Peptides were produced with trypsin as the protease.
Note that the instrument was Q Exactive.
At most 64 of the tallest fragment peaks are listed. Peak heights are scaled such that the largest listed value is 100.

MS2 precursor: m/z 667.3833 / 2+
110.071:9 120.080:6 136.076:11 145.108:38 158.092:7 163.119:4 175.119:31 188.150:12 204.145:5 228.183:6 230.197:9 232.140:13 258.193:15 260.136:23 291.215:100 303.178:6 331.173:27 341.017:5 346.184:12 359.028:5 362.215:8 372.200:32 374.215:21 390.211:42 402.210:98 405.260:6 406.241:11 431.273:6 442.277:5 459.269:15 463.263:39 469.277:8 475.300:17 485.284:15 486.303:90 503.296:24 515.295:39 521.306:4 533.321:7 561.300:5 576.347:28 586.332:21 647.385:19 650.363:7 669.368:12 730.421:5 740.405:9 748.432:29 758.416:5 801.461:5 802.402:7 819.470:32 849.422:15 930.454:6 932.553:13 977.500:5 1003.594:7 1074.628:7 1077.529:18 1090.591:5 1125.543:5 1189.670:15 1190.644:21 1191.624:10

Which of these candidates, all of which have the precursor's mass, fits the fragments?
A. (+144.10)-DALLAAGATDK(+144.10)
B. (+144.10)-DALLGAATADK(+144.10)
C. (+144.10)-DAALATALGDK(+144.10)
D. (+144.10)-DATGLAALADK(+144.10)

Answer: C

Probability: 0.99
Fragment annotation: y1 (291.215); b3 (402.210); y3 (463.263); b4 (515.295); tag ion (145.108); y7 (819.470); y6 (748.432); y4 (576.347); b2 (331.173); b1 (260.136); a3 (374.215); b5 (586.332); y5 (647.385); y8 (932.553); a1 (232.140); b6-H2O (669.368); y2 (406.241); b7-H2O (740.405); y9 (1003.594); y10 (1074.628); a2 (303.178); y6-H2O (730.421); y7-H2O (801.461); b7 (758.416)